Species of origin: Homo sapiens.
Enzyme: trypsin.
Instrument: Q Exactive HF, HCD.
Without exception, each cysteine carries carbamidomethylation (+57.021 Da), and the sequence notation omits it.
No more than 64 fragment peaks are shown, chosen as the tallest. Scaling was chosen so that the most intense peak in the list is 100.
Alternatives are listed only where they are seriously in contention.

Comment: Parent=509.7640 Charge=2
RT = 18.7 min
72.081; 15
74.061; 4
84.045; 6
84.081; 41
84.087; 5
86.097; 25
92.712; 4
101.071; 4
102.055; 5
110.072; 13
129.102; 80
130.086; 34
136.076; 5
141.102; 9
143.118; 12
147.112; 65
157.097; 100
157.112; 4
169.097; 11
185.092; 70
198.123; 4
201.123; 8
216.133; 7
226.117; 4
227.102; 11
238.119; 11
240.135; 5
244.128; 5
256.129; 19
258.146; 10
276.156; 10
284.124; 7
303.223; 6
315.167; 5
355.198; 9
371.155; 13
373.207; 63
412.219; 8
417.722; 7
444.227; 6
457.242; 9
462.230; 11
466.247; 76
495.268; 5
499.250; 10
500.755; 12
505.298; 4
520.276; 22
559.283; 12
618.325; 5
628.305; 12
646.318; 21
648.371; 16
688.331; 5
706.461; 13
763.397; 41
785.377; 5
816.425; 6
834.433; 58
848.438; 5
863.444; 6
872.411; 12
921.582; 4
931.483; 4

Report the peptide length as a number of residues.
9 amino acid residues.

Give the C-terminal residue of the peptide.
K, that is, lysine.

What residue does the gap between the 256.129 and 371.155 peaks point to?
A residue mass of 115.027, that of aspartate (D), matches the observed gap of 115.026.

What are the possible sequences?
{"SPADKFPEK": "99%"}

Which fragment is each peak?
{"y_1": 147.112, "y_2": 276.156, "y_3": 373.207, "y_4": 520.276, "y_5": 648.371, "y_6": 763.397, "y_7": 834.433, "y_7++": 417.722, "y_8": 931.483, "y_8++": 466.247, "b_2": 185.092, "b_3": 256.129, "b_4": 371.155, "b_5": 499.250, "b_6": 646.318, "b_8": 872.411, "y_1-H2O": 129.102, "y_1-NH3": 130.086, "y_2-H2O": 258.146, "y_3-H2O": 355.198, "y_7-H2O": 816.425, "y_8-H2O++": 457.242, "b_3-H2O": 238.119, "b_6-H2O": 628.305, "a_2": 157.097, "a_6": 618.325, "p-H2O++": 500.755, "internal-PA-CO": 141.102, "internal-PA": 169.097, "internal-DK-CO": 216.133, "internal-PE": 227.102, "internal-DK": 244.128, "internal-PAD": 284.124, "internal-ADK": 315.167, "internal-PADK": 412.219, "internal-ADKF": 462.230, "internal-PADKF": 559.283, "E-H2O immonium": 84.045, "K-NH3 immonium": 84.081, "E immonium": 102.055}

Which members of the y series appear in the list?
y1, y2, y3, y4, y5, y6, y7 and y8.

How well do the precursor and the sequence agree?
The computed m/z is 509.7638; the error is therefore +0.3 ppm.

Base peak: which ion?
At m/z 157.097 the ion is a_2, which denotes the first 2 residues (SP), charge 1+, minus CO.